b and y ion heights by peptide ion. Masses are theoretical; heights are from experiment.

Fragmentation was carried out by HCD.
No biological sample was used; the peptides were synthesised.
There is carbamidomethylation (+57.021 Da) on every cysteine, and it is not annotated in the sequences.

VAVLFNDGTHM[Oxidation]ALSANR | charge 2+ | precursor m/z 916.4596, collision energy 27
171.11 27 b2
175.12 17 y1
270.18 83 b3
289.16 10 y2
360.20 7 y3
383.27 30 b4
447.23 63 y4
560.32 10 y5
631.35 30 y6
651.80 20 y12^2+
725.33 57 y13^2+
759.40 27 b7
778.39 23 y7
781.87 100 y14^2+
831.41 67 y15^2+
866.93 10 y16^2+
915.45 23 y8
1016.49 7 y9
1073.52 47 y10
1188.54 33 y11
1201.57 10 b11
1302.59 60 y12
1385.69 53 b13
1449.65 57 y13
1562.74 10 y14

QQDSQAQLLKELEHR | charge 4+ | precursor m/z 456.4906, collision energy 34
156.59 6 y2^2+
175.12 38 y1
257.12 8 b2
277.66 3 y4^2+
312.18 69 y2
346.54 1 y8^3+
372.15 4 b3
406.22 54 y6^2+
412.91 1 y10^3+
441.22 25 y3
459.18 16 b4
462.77 41 y7^2+
519.31 39 y8^2+
554.30 53 y4
583.34 13 y9^2+
587.24 11 b5
618.86 38 y10^2+
658.28 5 b6
682.89 5 y11^2+
683.35 100 y5
811.44 62 y6
924.53 28 y7
1037.61 8 y8

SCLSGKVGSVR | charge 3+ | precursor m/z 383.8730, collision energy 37
175.12 30 y1
248.07 20 b2
274.19 5 y2
323.21 7 y6^2+
351.72 6 y7^2+
361.15 3 b3
361.22 8 y3
395.23 14 y8^2+
418.24 100 y4
451.77 1 y9^2+
517.31 92 y5
645.40 8 y6
702.43 18 y7
789.46 22 y8

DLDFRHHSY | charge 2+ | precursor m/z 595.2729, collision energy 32
182.08 25 y1
229.12 17 b2
269.11 29 y2
344.15 13 b3
392.69 4 b6^2+
406.17 32 y3
423.70 36 y6^2+
461.22 34 b7^2+
481.22 11 y7^2+
504.74 67 b8^2+
537.76 17 y8^2+
543.23 8 y4
647.31 48 b5
699.33 9 y5
784.37 100 b6
846.40 19 y6
921.43 21 b7
961.43 40 y7

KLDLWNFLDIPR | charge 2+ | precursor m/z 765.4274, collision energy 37
175.12 23 y1
242.19 8 b2
272.17 52 y2
357.21 20 b3
385.26 100 y3
470.30 7 b4
500.28 14 y4
613.37 15 y5
656.38 4 b5
760.44 23 y6
770.42 3 b6
874.48 49 y7
917.49 2 b7
1060.56 52 y8
1145.60 4 b9
1173.64 28 y9
1288.67 42 y10
1401.75 17 y11